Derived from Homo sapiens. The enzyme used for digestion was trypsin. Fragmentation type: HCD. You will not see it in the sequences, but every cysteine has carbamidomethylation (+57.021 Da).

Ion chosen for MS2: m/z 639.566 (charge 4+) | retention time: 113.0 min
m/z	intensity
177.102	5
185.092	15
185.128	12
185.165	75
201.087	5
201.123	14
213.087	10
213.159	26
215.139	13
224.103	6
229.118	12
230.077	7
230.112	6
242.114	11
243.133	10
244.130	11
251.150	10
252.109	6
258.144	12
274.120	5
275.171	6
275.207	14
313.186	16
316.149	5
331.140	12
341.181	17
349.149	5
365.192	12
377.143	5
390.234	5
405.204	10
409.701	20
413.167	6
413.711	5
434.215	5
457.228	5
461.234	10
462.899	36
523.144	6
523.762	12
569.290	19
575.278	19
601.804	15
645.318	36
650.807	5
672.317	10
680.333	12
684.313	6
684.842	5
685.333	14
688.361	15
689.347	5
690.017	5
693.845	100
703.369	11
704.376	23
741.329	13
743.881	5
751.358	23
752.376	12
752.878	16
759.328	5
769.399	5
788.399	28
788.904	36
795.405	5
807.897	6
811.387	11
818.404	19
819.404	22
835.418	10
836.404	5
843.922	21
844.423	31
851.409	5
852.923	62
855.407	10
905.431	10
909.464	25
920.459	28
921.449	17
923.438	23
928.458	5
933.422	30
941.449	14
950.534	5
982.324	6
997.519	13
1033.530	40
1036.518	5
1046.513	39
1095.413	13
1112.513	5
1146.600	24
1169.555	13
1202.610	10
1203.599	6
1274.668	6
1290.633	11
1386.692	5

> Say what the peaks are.
275.171 -> y2 +QK, 461.234 -> y4 +GE, 575.278 -> y5 +N, 703.369 -> y6 +K, 818.404 -> y7 +D, 409.701 -> y7++, 933.422 -> y8 +D, 1046.513 -> y9 +L, 523.762 -> y9++, 1202.610 -> y11 +GV, 601.804 -> y11++, 645.318 -> y12++ +S, 1386.692 -> y13 +P, 693.845 -> y13++, 462.899 -> y13+++, 751.358 -> y14++ +D, 807.897 -> y15++ +L, 851.409 -> y16++ +S, 689.347 -> y19+++ +HNL, 230.077 -> b3 +GDG, 377.143 -> b4 +F, 741.329 -> b7 +IHN, 941.449 -> b9 +LS, 1169.555 -> b11 +LD, 258.144 -> y2-NH3, 684.842 -> y13-H2O++, 685.333 -> y13-NH3++, 836.404 -> b8-H2O, 923.438 -> b9-H2O, 1036.518 -> b10-H2O, 349.149 -> a4, 224.103 -> internal PSG-H2O, 242.114 -> internal PSG, 244.130 -> internal SGV, 316.149 -> internal SLD, 341.181 -> internal PSGV, 365.192 -> internal IHN, 569.290 -> internal PSGVLD

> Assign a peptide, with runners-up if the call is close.
#1 GDGFIHNLSLDPSGVLDDKNGEQK [near certain]

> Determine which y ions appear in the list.
y2, y4, y5, y6, y7, y8, y9, y11, y12, y13, y14, y15, y16 and y19.

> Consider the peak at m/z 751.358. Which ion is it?
m/z 751.358 = y14++; the last 14 residues (DPSGVLDDKNGEQK), charge 2+.

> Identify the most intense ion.
The annotation at m/z 693.845 is y13++, which stands for the last 13 residues (PSGVLDDKNGEQK), charge 2+.